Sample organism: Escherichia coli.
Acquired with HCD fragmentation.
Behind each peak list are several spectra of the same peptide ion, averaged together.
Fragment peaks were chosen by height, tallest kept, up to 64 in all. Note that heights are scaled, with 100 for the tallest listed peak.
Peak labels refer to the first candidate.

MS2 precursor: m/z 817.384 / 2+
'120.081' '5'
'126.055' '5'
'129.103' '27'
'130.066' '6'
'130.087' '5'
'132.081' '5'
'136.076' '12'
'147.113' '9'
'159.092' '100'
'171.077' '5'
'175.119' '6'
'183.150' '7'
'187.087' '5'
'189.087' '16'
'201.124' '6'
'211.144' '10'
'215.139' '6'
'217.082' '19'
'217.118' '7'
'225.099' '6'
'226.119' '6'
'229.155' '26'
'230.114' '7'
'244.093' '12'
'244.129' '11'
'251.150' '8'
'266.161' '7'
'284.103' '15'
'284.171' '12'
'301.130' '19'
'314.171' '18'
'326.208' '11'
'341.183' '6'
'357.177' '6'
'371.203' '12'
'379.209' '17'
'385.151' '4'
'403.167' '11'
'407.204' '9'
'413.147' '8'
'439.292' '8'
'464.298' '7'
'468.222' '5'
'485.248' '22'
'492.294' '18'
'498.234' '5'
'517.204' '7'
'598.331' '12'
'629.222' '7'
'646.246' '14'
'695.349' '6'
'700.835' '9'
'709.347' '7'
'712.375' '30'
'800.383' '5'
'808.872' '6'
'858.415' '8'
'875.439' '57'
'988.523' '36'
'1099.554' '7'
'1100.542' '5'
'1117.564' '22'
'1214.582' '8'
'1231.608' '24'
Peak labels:
147.113,y1 +K
284.171,y2 +H
371.203,y3 +S
485.248,y4 +N
598.331,y5 +I
712.375,y6 +N
875.439,y7 +Y
988.523,y8 +L
1117.564,y9 +E
1231.608,y10 +N
709.347,y11^2 +W
217.082,b2 +SE
517.204,b4 +WN
646.246,b5 +E
129.103,y1-18
130.087,y1-17
266.161,y2-18
468.222,y4-17
695.349,y6-17
858.415,y7-17
1099.554,y9-18
1100.542,y9-17
1214.582,y10-17
700.835,y11-17^2
385.151,b3-18
629.222,b5-17
189.087,a2
808.872,precursor-17^2
225.099,SH internal
244.093,NE internal
301.130,WN internal
357.177,NEL internal
136.076,Y immonium
159.092,W immonium
Putative IDs: {"SEWNELYNINSHK": 0.99}
Modifications: none
Molecular formula: C72H104N20O24
Order not fixed by the main ion series: S1-E2